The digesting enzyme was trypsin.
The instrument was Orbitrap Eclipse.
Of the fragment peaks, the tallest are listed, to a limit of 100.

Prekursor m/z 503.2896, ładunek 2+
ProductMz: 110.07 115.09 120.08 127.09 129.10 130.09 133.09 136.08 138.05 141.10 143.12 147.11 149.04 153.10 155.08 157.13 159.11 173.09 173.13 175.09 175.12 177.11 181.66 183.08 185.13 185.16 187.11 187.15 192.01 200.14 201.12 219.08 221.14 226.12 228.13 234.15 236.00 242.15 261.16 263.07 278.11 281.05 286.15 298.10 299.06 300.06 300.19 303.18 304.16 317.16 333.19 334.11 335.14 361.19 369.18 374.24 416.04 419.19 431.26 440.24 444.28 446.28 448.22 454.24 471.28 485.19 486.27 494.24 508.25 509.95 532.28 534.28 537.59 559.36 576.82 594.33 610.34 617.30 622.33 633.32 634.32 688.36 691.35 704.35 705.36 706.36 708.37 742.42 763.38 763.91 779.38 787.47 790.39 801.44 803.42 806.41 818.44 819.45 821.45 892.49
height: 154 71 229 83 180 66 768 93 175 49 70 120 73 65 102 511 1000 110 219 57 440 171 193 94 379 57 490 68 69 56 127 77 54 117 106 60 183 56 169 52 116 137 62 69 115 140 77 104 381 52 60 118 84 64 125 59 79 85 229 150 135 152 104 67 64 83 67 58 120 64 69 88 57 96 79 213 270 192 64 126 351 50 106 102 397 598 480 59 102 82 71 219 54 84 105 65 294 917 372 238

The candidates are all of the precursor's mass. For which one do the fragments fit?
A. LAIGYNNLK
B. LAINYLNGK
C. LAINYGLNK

C fits best.

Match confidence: 99%
Peak assignments:
- 157.13: a2
- 708.37: y6
- 185.13: b2
- 821.45: y7
- 892.49: y8
- 431.26: y4
- 594.33: y5
- 129.10: y1-H2O
- 261.16: y2
- 147.11: y1
- 136.08: imm Y
- 130.09: y1-NH3
- 374.24: y3
Apparently also in the isolation window: SVLATLDER, charge 2, m/z 502.27; its peaks: y1 175.12, b2 187.11, b3 300.19, y2 304.16, y3 419.19, y5 633.32, y6 704.35